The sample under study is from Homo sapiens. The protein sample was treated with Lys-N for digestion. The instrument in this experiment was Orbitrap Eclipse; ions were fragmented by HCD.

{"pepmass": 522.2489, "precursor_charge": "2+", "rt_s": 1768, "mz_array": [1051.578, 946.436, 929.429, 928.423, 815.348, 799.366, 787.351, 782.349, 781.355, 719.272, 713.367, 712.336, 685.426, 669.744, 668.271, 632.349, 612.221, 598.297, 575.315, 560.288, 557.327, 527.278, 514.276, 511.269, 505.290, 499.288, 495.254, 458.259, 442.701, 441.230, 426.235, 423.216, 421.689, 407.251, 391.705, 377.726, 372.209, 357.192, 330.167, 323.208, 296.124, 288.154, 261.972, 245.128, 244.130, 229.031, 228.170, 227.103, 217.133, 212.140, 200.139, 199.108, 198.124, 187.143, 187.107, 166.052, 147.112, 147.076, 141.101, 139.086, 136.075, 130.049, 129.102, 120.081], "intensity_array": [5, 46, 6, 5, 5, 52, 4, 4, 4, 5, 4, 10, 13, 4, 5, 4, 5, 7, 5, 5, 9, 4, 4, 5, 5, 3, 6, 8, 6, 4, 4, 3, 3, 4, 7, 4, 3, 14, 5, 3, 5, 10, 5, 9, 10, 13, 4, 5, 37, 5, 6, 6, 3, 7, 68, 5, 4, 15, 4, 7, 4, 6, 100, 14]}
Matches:
* PFSNSH[Carbamidomethyl]NAL [moderate]
Fragment assignments: [(120.081, "immonium F"), (217.133, "a2+"), (245.128, "b2+"), (511.269, "y4+"), (598.297, "y5+"), (712.336, "y6+"), (781.355, "y7-H2O+"), (782.349, "y7-NH3+"), (799.366, "y7+"), (928.423, "y8-H2O+"), (946.436, "y8+")]